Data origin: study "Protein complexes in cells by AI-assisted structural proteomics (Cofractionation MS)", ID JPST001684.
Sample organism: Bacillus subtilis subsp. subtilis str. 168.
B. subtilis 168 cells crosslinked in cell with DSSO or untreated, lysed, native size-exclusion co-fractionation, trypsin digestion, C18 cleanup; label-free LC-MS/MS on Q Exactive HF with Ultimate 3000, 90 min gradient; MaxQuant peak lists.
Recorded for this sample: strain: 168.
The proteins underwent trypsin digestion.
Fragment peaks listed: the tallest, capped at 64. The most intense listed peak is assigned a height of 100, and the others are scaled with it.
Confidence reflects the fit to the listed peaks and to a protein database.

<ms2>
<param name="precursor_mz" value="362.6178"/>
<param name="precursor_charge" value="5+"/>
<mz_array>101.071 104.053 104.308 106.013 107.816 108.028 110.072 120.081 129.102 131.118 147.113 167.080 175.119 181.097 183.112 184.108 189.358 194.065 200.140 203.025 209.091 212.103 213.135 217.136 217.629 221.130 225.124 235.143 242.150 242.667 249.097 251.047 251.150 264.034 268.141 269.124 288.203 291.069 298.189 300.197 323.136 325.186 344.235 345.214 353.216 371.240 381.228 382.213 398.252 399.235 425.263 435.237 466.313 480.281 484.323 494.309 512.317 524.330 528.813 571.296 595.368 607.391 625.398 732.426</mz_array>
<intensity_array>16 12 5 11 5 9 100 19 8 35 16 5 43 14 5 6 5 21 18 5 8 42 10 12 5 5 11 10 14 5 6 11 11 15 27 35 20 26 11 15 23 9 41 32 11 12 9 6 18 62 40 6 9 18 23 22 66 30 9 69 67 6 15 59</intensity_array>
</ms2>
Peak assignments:
175.119 → y1 +R
288.203 → y2 +I
425.263 → y3 +H
213.135 → y3²⁺
524.330 → y4 +V
595.368 → y5 +A
298.189 → y5²⁺
732.426 → y6 +H
480.281 → y8²⁺ +NI
399.235 → b3 +ERL
512.317 → b4 +I
625.398 → b5 +L
268.141 → b2-H2O
269.124 → b2-NH3
381.228 → b3-H2O
382.213 → b3-NH3
494.309 → b4-H2O
607.391 → b5-H2O
371.240 → a3
484.323 → a4
184.108 → int(PN-CO)
212.103 → int(PN)
242.150 → int(LQ)
251.150 → int(IH)
325.186 → int(PNI)
101.071 → Q immonium
110.072 → H immonium
Putative peptide: ERLILQPNIHAVHIR - almost certain, 99%
Elemental formula: C81H137N27O20
Mass error: -0.4 ppm
Intensity explained: 59%
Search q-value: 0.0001
Neutral mass: 1808.053 Da
Stretches of unproven order: E1-L3, Q6-P7, N8-I9